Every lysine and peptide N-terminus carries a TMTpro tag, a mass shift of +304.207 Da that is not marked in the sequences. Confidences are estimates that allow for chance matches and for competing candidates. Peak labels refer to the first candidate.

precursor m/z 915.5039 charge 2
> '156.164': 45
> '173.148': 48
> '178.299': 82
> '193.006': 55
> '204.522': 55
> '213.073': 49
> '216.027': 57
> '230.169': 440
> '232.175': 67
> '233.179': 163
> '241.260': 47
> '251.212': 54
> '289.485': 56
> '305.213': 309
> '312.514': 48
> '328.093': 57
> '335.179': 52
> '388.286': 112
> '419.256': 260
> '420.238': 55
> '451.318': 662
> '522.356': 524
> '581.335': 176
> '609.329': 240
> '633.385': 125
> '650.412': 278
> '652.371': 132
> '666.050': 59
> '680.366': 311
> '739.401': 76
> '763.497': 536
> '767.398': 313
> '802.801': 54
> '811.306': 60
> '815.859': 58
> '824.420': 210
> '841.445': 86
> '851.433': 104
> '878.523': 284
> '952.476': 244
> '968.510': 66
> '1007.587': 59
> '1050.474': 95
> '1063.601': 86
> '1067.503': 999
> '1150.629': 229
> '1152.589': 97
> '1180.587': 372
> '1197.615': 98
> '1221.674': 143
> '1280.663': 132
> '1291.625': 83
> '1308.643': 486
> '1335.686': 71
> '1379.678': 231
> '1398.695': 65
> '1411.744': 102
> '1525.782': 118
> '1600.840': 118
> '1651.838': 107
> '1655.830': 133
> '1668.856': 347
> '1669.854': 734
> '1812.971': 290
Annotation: 305.213 -> tag ion | 419.256 -> b1 | 451.318 -> y1 | 522.356 -> y2 | 581.335 -> a2 | 609.329 -> b2 | 633.385 -> y3-NH3 | 650.412 -> y3 | 652.371 -> a3 | 680.366 -> b3 | 739.401 -> a4 | 763.497 -> y4 | 767.398 -> b4 | 824.420 -> b5 | 878.523 -> y5 | 952.476 -> b6 | 1050.474 -> b7-NH3 | 1063.601 -> y7 | 1067.503 -> b7 | 1150.629 -> y8 | 1152.589 -> a8 | 1180.587 -> b8 | 1221.674 -> y9 | 1291.625 -> b9-NH3 | 1308.643 -> b9 | 1379.678 -> b10 | 1411.744 -> y10
Putative IDs: {"NW(+3.99)ASGQDLQAK": 0.90}
Modified residues: oxidation to kynurenine on W2
Formula: C67[13C]14H130N18[15N]4O25
Monoisotopic mass: 1828.9929 Da
Precursor error: +0.2 ppm
Explained intensity: 64%
Cleavages seen: 10 of 10
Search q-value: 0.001
From protein: NADH dehydrogenase [ubiquinone] 1 alpha subcomplex subunit 7 (Ndufa7, Q9Z1P6)
Protein's organism: Mus musculus
Precursor neutral mass: 1828.993 Da
Order not fixed by the main ion series: none

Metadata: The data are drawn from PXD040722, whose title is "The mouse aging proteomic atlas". The specimen is from Mus musculus. Experimental condition: strain: C57BL/6J; genotype: wild type; mixed in run: ages 6, 15, 24 and 30 months. Digestion of the proteins employed trypsin. Run on Orbitrap Fusion Lumos.